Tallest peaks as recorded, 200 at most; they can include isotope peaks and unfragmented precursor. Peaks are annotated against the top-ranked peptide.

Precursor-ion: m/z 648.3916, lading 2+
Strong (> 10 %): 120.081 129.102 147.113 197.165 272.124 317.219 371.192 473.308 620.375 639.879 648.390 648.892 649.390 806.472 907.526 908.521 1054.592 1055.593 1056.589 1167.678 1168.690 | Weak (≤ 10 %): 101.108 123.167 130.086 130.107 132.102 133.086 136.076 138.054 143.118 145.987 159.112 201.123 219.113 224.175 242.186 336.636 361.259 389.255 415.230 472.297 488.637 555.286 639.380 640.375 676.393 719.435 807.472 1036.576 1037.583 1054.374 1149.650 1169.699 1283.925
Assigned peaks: 147.113 is y1 | 317.219 is y3 | 473.308 is y5 | 620.375 is y6 | 719.435 is y7 | 806.472 is y8 | 907.526 is y9 | 1054.592 is y10 | 1167.678 is y11 | 242.186 is b2 | 389.255 is b3 | 676.393 is b6 | 1036.576 is b10 | 1149.650 is b11 | 129.102 is y1-H2O | 130.086 is y1-NH3 | 224.175 is b2-H2O | 472.297 is b4-H2O | 101.108 is a1 | 361.259 is a3 | 639.380 is precursor-H2O++ | 639.879 is precursor-NH3++ | 648.390 is precursor++ | 120.081 is imm F | 130.107 is y1-H2O iso1 | 640.375 is precursor-NH3++ iso1 | 648.892 is precursor++ iso1 | 649.390 is precursor++ iso2 | 807.472 is y8 iso1 | 1037.583 is b10 iso1 | 1055.593 is y10 iso1 | 1056.589 is y10 iso2 | 1168.690 is y11 iso1 | 1169.699 is y11 iso2
Rank 1: KLFTSVFGVGLK
Reliability: 0.99
Mods: none | Calculated monoisotopic mass: 1294.7649 Da | Mass error: +2.9 ppm | Cleavages seen: 10 of 11 | Precursor neutral mass: 1294.769 Da | Residues whose order the peaks leave open: G8-V9

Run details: The specimen is from Homo sapiens. Experimental condition: strain: SUP-B15; material: cells; extract: HLA class I bound peptides (immunoprecipitation); method: Q Exactive. The technique used to fragment the peptides was HCD.